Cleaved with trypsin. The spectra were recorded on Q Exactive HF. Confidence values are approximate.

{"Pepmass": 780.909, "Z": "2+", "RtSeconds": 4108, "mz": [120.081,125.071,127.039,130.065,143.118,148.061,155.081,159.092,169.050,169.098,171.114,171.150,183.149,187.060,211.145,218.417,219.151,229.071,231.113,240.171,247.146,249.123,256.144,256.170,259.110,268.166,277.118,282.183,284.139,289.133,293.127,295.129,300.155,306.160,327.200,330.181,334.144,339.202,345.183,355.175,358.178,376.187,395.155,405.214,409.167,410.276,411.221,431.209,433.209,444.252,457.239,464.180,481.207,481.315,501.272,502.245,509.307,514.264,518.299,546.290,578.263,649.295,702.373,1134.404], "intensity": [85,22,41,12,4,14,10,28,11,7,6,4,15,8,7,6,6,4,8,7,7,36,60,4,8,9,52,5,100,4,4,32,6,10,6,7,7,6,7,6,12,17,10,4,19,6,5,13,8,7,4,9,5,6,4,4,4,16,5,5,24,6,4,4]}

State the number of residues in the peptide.
Residue count: 14.

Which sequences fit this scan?
EFVVGLGPIAPWFE 0.99

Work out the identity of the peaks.
- F immonium, 120.08
- b2, 277.12
- a2, 249.12
- y2, 295.13
- W immonium, 159.09
- y4, 578.26
- b3, 376.19
- b5-H2O, 514.26
- y1, 148.06
- internal-PWF, 431.21
- b3-H2O, 358.18
- internal-LGP, 268.17
- b2-H2O, 259.11
- y5, 649.30
- internal-VGLG, 327.20
- internal-APW, 355.18
- internal-GPIA, 339.20
- internal-PIA, 282.18
- y3, 481.21
- b7, 702.37
- internal-APWF, 502.25
- b4-H2O, 457.24